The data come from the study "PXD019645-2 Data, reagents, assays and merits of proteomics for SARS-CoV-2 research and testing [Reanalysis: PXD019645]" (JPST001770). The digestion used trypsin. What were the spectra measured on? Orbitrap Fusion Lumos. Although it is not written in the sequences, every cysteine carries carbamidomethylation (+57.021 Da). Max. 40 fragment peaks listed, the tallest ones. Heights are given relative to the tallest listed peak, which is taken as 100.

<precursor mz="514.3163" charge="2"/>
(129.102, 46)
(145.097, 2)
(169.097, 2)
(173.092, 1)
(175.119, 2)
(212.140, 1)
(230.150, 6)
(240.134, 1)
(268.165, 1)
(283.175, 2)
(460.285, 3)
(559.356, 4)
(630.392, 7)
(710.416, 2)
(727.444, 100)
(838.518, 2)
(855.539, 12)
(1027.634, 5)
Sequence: ATKPAVTLAR, 99%
Modifications: none
Chemical formula: C45H82N14O13
Intensity explained: 74%
Bond coverage: 6 of 9
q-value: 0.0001
Order taken from the database: A1-T2, T7-A9
Identified fragments: 145.10 a2, 169.10 internal-PA, 173.09 b2, 175.12 y1, 212.14 internal-TK-H2O, 230.15 internal-TK, 268.17 internal-PAV, 283.18 b3-H2O, 460.29 y4, 559.36 y5, 630.39 y6, 710.42 y7-NH3, 727.44 y7, 838.52 y8-NH3, 855.54 y8